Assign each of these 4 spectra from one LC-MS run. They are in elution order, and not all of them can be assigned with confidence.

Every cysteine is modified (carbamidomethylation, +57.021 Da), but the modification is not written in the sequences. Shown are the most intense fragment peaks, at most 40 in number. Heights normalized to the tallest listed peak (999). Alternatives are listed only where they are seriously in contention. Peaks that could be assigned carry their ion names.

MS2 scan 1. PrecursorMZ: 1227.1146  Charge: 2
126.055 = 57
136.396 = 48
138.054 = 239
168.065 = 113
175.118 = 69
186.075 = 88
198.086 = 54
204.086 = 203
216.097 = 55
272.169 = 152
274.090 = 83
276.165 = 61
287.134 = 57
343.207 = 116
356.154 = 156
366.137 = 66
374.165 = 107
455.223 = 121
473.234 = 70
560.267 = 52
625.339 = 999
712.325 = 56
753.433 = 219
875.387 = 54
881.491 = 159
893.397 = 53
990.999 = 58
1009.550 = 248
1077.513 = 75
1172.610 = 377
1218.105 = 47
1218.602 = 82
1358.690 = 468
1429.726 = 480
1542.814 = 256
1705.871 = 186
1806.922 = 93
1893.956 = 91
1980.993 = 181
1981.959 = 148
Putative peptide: no reliable match

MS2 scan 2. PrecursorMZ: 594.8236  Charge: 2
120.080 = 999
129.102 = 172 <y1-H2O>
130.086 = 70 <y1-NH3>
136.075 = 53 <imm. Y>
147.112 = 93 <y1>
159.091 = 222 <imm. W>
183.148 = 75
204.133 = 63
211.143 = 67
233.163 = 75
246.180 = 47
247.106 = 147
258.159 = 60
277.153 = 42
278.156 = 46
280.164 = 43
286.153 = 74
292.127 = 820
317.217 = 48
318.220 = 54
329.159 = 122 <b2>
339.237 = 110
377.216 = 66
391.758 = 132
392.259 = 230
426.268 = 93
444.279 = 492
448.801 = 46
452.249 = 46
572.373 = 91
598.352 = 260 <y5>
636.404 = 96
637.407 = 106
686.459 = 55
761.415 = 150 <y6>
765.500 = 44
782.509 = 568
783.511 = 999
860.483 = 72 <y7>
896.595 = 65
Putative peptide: [Carbamyl]-VWVYPPEKK
ID confidence: 35%

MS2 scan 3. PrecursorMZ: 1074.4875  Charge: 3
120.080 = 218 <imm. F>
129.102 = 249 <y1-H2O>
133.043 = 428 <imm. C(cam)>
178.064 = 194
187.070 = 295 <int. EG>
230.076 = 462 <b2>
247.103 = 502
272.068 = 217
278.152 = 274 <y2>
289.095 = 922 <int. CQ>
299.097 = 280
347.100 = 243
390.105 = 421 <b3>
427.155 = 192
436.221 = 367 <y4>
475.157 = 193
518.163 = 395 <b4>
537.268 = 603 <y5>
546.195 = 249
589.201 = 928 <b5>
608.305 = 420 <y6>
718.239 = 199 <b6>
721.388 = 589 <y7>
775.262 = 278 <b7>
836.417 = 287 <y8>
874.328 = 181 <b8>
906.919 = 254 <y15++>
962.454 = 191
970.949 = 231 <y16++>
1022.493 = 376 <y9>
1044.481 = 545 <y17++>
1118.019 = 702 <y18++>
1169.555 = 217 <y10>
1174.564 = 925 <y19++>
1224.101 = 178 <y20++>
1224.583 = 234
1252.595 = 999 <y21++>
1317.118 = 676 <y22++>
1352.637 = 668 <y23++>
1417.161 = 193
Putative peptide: [Carbamyl]-GECQAEGVLFFQGDREWFWDLATGTMK
ID confidence: 85%
Mods: carbamylation on the N-terminus; Calculated mass: 3220.4383 Da; Cleavages seen: 19 of 26

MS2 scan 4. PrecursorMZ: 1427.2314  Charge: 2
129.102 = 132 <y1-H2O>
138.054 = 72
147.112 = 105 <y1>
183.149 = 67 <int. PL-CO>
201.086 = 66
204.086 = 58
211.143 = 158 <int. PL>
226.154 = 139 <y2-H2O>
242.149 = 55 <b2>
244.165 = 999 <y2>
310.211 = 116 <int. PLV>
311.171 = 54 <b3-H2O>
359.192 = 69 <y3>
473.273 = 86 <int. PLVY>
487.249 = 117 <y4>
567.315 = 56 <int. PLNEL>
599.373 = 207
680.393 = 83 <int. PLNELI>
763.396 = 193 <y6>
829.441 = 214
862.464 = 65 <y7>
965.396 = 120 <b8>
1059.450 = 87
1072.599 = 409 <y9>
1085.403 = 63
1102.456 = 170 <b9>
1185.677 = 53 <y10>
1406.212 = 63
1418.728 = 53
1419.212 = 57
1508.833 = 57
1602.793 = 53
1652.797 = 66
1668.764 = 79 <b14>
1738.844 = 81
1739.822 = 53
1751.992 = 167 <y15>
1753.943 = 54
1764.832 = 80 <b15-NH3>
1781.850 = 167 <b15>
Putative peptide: [Carbamyl]-VVSMDENFHPLNELIPLVYIQDPK
ID confidence: 35%

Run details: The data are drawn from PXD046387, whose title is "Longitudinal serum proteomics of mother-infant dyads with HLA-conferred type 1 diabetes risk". This one is from Homo sapiens. Serum proteomes were profiled longitudinally in mother-infant dyads with HLA-conferred type 1 diabetes susceptibility, where infants were weaned to extensively hydrolyzed or regular infant formula. Maternal samples were taken in pregnancy, at delivery and postpartum, and infant samples from cord blood onward, to study feeding effects, dyad correlations and perinatal and age-related changes. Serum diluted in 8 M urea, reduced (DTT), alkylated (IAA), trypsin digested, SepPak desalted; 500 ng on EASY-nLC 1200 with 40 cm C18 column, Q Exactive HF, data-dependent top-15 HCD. Sample conditions: material: serum; clinical group: HLA-conferred type 1 diabetes risk; time: time of delivery. Protein cleavage by trypsin. Fragmentation: HCD; instrument: Q Exactive HF.